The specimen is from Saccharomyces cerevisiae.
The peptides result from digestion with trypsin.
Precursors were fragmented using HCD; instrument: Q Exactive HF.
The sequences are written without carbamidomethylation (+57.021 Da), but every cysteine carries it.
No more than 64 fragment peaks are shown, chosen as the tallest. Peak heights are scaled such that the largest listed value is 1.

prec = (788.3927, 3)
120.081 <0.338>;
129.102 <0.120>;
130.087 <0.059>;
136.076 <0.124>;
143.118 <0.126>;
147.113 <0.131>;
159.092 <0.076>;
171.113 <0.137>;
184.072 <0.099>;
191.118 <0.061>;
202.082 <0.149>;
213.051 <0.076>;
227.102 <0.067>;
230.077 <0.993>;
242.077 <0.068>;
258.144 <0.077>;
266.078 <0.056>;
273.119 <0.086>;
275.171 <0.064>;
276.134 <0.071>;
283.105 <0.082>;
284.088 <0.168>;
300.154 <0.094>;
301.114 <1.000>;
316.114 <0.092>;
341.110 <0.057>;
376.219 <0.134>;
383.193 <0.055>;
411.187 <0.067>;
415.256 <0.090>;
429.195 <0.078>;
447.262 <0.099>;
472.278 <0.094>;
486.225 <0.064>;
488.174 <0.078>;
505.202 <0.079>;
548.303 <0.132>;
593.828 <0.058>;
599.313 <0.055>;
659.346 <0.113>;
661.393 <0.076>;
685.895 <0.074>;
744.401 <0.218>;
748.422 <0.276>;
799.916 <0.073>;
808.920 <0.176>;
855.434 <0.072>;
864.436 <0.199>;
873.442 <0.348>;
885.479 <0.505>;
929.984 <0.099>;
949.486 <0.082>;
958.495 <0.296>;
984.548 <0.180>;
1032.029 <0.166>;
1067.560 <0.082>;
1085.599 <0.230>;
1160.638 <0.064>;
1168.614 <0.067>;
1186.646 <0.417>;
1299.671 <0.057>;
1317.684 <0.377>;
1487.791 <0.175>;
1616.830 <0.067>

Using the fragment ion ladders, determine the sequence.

Precursor at m/z 788.3927 and 3+, hence neutral mass 2362.156 Da.

Take water plus a proton (19.018) as the start and read the y series from the C-terminus:
y1 147.113: +128.095 = K
y2 275.171: +128.058 = Q
y3 376.219: +101.048 = T
y4 447.262: +71.043 = A
y5 548.303: +101.041 = T
y6 661.393: +113.090 = L/I
y7 748.422: +87.029 = S
y8 885.479: +137.057 = H
y9 984.548: +99.069 = V
y10 1085.599: +101.051 = T
y11 1186.646: +101.047 = T
y12 1317.684: +131.038 = M
y14 1487.791: +170.107 = possibly A + V, or G + L/I (order not shown)
y15 1616.830: +129.039 = E
The last y ion falls 746.33 short of MH+, which corresponds to a gap of unknown composition

b series (read from the N-terminus; start 1.007, a proton):
b2 230.077: +229.070 = possibly D + N (order not shown)
b3 301.114: +71.037 = A
b5 505.202: +204.088 = possibly F + G (order not shown)

Joining the ladders at b 505.202 and y 1616.830: 242.14 = possibly E + L/I, or K + N (order not shown)

Combined: [229.070 Da]A[204.088 Da][242.14 Da]E[170.107 Da]MTTVHSLTATQK. These steps give only the mass of each gap. I and L are not distinguished.

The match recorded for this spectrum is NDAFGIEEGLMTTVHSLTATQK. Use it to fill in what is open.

- ND: calculated 229.070, observed 229.070
- FG: calculated 204.090, observed 204.088
- IE: calculated 242.127, observed 242.14
- GL: calculated 170.106, observed 170.107
The peptide's calculated mass is 2362.147 Da.

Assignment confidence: 0.99
Peak assignments:
imm F: 120.081
y1-H2O: 129.102
y1-NH3: 130.087
internal GI-CO: 143.118
y1: 147.113
internal GI: 171.113
a2: 202.082
b2-NH3: 213.051
b2: 230.077
y2-NH3: 258.144
a3: 273.119
y2: 275.171
internal AFG: 276.134
b3-H2O: 283.105
b3-NH3: 284.088
internal GIE: 300.154
b3: 301.114
internal EEG: 316.114
y3: 376.219
internal GIEE: 429.195
y4: 447.262
b5-NH3: 488.174
b5: 505.202
y5: 548.303
y11 2+: 593.828
y12 2+: 659.346
y6: 661.393
y14 2+: 744.401
y7: 748.422
y15-H2O 2+: 799.916
y15 2+: 808.920
y16-H2O 2+: 864.436
y16 2+: 873.442
y8: 885.479
y17 2+: 929.984
y18-H2O 2+: 949.486
y18 2+: 958.495
y9: 984.548
y19 2+: 1032.029
y10: 1085.599
y11: 1186.646
y12-H2O: 1299.671
y12: 1317.684
y14: 1487.791
y15: 1616.830